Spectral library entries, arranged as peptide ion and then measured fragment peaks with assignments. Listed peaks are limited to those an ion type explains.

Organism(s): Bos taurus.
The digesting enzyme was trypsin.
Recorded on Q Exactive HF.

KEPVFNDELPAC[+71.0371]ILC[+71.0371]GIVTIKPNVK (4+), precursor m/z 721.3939
pk 201.124 21 internal VT
pk 212.103 21 internal PN
pk 240.133 16 b2-H2O
pk 260.143 17 internal C[+71.0371]I-CO
pk 288.137 23 internal C[+71.0371]I
pk 449.792 19 y8²⁺
pk 454.264 28 b4
pk 456.225 34 internal LPAC[+71.0371]
pk 457.268 66 y4
pk 569.312 25 internal PAC[+71.0371]IL
pk 573.266 20 internal PVFND
pk 585.372 37 y5
pk 604.347 82 y16³⁺
pk 678.403 34 y12²⁺
pk 698.459 17 y6
pk 734.950 14 y13²⁺
pk 799.505 46 y7
pk 821.970 33 y14²⁺
pk 830.397 24 b7
pk 857.487 24 y15²⁺
pk 898.574 46 y8
pk 906.015 91 y16²⁺
pk 942.428 15 b8-NH3
pk 959.442 100 b8
pk 1044.525 14 a9
pk 1068.672 27 y10
pk 1072.520 53 b9
pk 1242.712 28 y11
pk 1355.799 23 y12
Confidence: 99%

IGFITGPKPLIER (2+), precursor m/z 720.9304
pk 120.081 100 immonium F
pk 171.112 21 b2
pk 175.118 54 y1
pk 318.180 65 b3
pk 505.804 56 y9²⁺
pk 627.382 21 y5
pk 664.385 34 y12²⁺
pk 852.529 45 y7
pk 909.550 68 y8
pk 1010.597 77 y9
Confidence: 99%

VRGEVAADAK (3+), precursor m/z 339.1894
pk 72.081 100 immonium V
pk 74.060 11 y1²⁺
pk 84.045 14 immonium E-H2O
pk 84.081 24 immonium K-NH3
pk 88.040 6 immonium D
pk 102.055 9 immonium E
pk 115.087 8 internal AA-CO
pk 129.102 32 y1-H2O
pk 130.086 13 y1-NH3
pk 143.081 8 internal AA
pk 147.113 32 y1
pk 159.077 4 internal GE-CO
pk 171.113 5 internal VA
pk 187.070 6 internal GE
pk 200.138 6 y2-H2O
pk 218.150 65 y2
pk 239.150 7 b2-NH3
pk 256.179 5 b2
pk 258.109 11 internal AAD
pk 333.178 22 y3
pk 386.207 5 y4-H2O
pk 404.214 36 y4
pk 414.245 22 a4
pk 442.240 80 b4
pk 475.248 32 y5
pk 541.312 32 b5
pk 574.318 6 y6
pk 612.336 6 b6
Confidence: 99%

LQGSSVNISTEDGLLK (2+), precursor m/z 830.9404
pk 129.102 23 y1-H2O
pk 225.123 35 b2-NH3
pk 242.150 59 b2
pk 260.195 34 y2
pk 299.172 27 b3
pk 430.301 32 y4
pk 545.332 31 y5
pk 862.451 95 y8
pk 975.546 36 y9
pk 1089.580 48 y10
pk 1188.649 37 y11
pk 1275.696 29 y12
pk 1419.733 100 y14
Confidence: 99%

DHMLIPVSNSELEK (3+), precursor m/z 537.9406
pk 129.102 8 y1-H2O
pk 130.086 7 y1-NH3
pk 147.113 10 y1
pk 169.134 27 internal PV-CO
pk 197.129 10 internal PV
pk 199.072 2 internal SE-H2O
pk 202.082 8 internal SN
pk 215.138 3 internal EL-CO
pk 217.081 5 internal SE
pk 243.134 3 internal EL
pk 253.093 20 b2
pk 258.145 7 y2-H2O
pk 276.155 8 y2
pk 284.161 4 internal PVS
pk 289.111 2 internal SNS
pk 330.166 3 internal SEL
pk 354.181 9 b6²⁺
pk 366.124 3 b3-H2O
pk 384.133 51 b3
pk 389.241 11 y3
pk 418.156 4 internal SNSE
pk 469.221 6 a4
pk 479.204 5 b4-H2O
pk 492.751 6 y9-H2O²⁺
pk 495.271 2 internal HMLI
pk 497.217 81 b4
pk 501.759 13 y9²⁺
pk 518.279 4 y4
pk 582.305 10 a5
pk 592.288 3 b5-H2O
pk 605.314 14 y5
pk 610.301 100 b5
pk 614.275 2 internal PVSNSE
pk 702.329 5 y6-NH3
pk 707.349 6 b6
pk 719.351 15 y6
pk 788.383 3 y7-H2O
pk 789.366 9 y7-NH3
pk 806.389 88 y7
pk 905.455 13 y8
pk 1002.505 13 y9
Confidence: 99%